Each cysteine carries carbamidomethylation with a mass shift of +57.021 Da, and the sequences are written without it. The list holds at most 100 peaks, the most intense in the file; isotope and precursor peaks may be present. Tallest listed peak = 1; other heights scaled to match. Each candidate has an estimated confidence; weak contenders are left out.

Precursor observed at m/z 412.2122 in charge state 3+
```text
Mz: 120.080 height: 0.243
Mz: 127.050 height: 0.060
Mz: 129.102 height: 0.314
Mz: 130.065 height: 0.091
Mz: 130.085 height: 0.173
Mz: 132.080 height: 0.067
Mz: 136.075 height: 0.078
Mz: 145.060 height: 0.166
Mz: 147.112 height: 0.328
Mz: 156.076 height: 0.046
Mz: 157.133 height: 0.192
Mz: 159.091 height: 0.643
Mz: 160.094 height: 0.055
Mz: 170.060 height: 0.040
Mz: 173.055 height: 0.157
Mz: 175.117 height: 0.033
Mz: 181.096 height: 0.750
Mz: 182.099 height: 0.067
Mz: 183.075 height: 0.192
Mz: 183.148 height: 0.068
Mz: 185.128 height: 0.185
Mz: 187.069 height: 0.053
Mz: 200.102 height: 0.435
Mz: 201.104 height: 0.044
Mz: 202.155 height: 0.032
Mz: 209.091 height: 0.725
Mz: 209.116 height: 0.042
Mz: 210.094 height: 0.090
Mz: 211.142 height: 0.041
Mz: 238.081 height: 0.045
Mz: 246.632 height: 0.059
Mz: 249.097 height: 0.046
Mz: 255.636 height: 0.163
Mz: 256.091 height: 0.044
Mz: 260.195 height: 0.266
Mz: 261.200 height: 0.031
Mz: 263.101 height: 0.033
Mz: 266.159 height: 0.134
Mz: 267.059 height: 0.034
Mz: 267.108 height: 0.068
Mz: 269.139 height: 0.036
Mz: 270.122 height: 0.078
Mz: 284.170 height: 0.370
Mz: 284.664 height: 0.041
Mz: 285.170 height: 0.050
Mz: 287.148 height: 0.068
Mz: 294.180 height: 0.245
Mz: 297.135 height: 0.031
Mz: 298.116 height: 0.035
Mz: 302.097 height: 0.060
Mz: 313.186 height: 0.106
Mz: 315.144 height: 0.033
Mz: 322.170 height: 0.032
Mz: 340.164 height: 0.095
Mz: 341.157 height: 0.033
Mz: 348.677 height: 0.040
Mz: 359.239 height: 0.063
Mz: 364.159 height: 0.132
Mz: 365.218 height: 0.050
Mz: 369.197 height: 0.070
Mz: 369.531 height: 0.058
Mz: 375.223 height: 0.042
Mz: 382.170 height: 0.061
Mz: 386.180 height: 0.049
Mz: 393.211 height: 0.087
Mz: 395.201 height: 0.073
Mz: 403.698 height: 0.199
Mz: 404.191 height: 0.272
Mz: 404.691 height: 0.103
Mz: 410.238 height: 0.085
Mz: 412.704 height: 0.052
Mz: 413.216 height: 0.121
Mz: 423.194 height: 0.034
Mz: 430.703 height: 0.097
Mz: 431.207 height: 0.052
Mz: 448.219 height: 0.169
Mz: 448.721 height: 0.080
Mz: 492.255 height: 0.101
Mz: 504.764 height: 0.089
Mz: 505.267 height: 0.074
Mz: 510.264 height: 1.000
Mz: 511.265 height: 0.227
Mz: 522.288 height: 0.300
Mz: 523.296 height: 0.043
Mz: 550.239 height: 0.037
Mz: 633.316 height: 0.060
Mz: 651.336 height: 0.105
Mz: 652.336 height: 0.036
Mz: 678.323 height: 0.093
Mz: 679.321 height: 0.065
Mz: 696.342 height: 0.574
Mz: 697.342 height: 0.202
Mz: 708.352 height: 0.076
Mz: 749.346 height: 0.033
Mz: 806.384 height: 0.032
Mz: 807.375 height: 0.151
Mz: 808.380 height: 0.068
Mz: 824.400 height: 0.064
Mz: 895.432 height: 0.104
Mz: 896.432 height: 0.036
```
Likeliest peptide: EPLAQWPEHK
Match confidence: secure
Elemental formula: C57H83N15O16 | Error: +0.4 ppm
Marked peaks: 129.10 y_1-H2O, 130.09 y_1-NH3, 147.11 y_1, 157.13 int LA-CO, 159.09 immonium W, 160.09 immonium W M+1, 183.15 int PL-CO, 185.13 int LA, 200.10 int AQ, 201.10 int AQ M+1, 209.09 b_2-H2O, 210.09 b_2-H2O M+1, 211.14 int PL, 246.63 y_4-H2O++, 249.10 int EH-H2O, 255.64 y_4++, 266.16 y_2-H2O, 267.11 int EH, 284.17 y_2, 287.15 int QW-CO, 313.19 int LAQ, 315.14 int QW, 340.16 y_5-NH3++, 348.68 y_5++, 364.16 int PEH, 369.20 y_9+++, 369.53 y_9+++ M+1, 386.18 int AQW, 393.21 b_4-H2O, 395.20 y_3-H2O, 403.70 y_6-H2O++, 404.19 y_6-NH3++, 404.69 y_6-NH3++ M+1, 410.24 int PLAQ, 448.22 y_7++, 448.72 y_7++ M+1, 492.26 y_4-H2O, 504.76 y_8++, 505.27 y_8++ M+1, 510.26 y_4, 511.27 y_4 M+1, 550.24 int WPEH, 696.34 y_5, 697.34 y_5 M+1, 806.38 y_6-H2O, 807.38 y_6-NH3, 808.38 y_6-NH3 M+1, 824.40 y_6, 895.43 y_7, 896.43 y_7 M+1

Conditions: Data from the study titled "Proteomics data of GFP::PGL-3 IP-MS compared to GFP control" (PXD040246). The sample material stems from Caenorhabditis elegans. Recorded for this sample: material: embryos; treatment: heat stress (26 °C); extract: GFP-Trap immunoprecipitation. Protease used: trypsin. Fragmentation by HCD; spectra measured on Orbitrap Exploris 480.